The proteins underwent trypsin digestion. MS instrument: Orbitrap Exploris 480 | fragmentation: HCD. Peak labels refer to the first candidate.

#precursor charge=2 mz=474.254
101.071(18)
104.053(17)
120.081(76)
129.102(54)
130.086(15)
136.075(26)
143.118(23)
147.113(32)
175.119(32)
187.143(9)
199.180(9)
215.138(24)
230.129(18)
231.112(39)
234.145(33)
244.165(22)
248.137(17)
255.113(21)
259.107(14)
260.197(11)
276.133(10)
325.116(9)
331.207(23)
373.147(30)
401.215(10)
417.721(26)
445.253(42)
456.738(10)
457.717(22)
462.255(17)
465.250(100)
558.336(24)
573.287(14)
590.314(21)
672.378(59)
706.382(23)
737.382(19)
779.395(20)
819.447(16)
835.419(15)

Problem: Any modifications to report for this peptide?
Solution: No reportable modification.

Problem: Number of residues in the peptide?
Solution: It contains 8 residues.

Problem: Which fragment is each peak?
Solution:
y1 175.119
y3 331.207
y4 445.253
y5 558.336
y6 672.378
y7 819.447
b2 276.133
b2-NH3 259.107
b3-NH3 373.147
a1 101.071
a2 248.137
parent-H2O 2+ 465.250
imm(F) 120.081

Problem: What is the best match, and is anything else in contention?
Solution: QFNLNGVR
Estimated probability: 90%

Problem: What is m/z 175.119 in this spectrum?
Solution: m/z 175.119 is identified as y1, representing the last residue (R), charge 1+.

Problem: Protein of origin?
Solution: beta-galactosidase (lacZ_15, A0A6N2X1W8, Bacteroides intestinalis), residues 396 to 403 (shared; other genes: 5).

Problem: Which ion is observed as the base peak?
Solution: m/z 465.250 represents parent-H2O 2+, namely the whole peptide after loss of water.